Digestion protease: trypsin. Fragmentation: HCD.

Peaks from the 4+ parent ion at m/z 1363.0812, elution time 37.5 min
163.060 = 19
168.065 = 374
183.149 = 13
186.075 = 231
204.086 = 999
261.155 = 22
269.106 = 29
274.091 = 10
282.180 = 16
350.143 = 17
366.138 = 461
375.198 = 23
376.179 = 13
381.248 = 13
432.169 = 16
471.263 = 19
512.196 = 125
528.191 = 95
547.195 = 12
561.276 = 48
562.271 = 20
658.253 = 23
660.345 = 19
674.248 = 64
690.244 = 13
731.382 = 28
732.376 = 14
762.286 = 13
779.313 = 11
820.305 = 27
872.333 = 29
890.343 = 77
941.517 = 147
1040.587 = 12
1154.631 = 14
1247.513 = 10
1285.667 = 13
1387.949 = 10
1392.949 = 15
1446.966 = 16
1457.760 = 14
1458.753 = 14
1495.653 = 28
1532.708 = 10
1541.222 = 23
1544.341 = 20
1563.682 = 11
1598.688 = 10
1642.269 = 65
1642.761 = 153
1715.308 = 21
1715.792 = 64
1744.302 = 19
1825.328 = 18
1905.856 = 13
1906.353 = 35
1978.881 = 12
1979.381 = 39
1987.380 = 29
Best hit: MHYDQSQPPYYNVTAMNVPIAVWNGGK carrying about 2368 Da of N-glycan of unsettled composition, taking the precursor as the M+1 isotope peak
Confidence in the match: 90%
Other contenders: none found
Precursor neutral mass: 5448.296 Da
Peak annotations: 261.16 (y3); 375.20 (y4); 561.28 (y5); 660.35 (y6); 731.38 (y7); 941.52 (y9); 471.26 (y9^2+); 1040.59 (y10); 1154.63 (y11); 1285.67 (y12); 1457.76 (y14); 269.11 (b2); 432.17 (b3); 547.20 (b4); 762.29 (b6); 890.34 (b7); 1247.51 (b10); 872.33 (b7-H2O); 168.07 (HexNAc-2H2O oxonium); 186.08 (HexNAc-H2O oxonium); 204.09 (HexNAc oxonium); 274.09 (NeuAc-H2O oxonium); 366.14 (HexHexNAc oxonium); 512.20 (HexHexNAcFuc oxonium); 528.19 (Hex2HexNAc oxonium); 1642.27 (Y1^2+); 1905.86 (Y4^2+); 282.18 (int. PIA); 381.25 (int. VPIA); 1458.75 (y14 13C); 1642.76 (Y1^2+ 13C); 1906.35 (Y4^2+ 13C)